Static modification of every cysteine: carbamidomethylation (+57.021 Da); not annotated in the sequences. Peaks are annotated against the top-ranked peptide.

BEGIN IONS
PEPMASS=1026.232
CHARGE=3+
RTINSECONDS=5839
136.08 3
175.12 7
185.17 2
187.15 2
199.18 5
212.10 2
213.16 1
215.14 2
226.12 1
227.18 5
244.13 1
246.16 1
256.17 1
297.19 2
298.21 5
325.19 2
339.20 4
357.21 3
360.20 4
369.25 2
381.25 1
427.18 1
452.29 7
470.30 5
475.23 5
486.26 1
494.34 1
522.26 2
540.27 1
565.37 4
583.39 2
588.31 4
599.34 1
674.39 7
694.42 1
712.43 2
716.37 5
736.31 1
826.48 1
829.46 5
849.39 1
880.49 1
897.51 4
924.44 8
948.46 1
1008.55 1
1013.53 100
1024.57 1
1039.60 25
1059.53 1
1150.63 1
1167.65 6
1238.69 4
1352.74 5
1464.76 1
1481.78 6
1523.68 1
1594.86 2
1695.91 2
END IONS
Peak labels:
175.12 → y1+
187.15 → internal-TI-CO
199.18 → internal-II-CO
215.14 → internal-TI
226.12 → internal-QP
227.18 → internal-II
244.13 → internal-AAT
246.16 → y2+
256.17 → internal-IAA
298.21 → internal-IIA
339.20 → internal-QPI
357.21 → internal-IAAT
360.20 → y3+
369.25 → internal-IIAA
452.29 → internal-QPIL
475.23 → y4+
565.37 → internal-PILQI
588.31 → y5+
716.37 → y6+
829.46 → y7+
897.51 → y24+++
1039.60 → y9+
1150.63 → y10-NH3+
1167.65 → y10+
1238.69 → y11+
1352.74 → y12+
1464.76 → y13-NH3+
1481.78 → y13+
1594.86 → y14+
1695.91 → y15+
Assignment: (carb)-TIEDLRNKIIAATIENAQPILQIDNAR (near certain)
Elemental formula: C132H226N40O44
Bond coverage: 15 of 26
Species: Homo sapiens
Measured neutral mass: 3075.674 Da

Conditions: The sample derives from Homo sapiens. Recorded for this sample: material: saliva; clinical group: healthy; fraction: 6. The peptides result from digestion with trypsin. MS2 fragmentation method: HCD.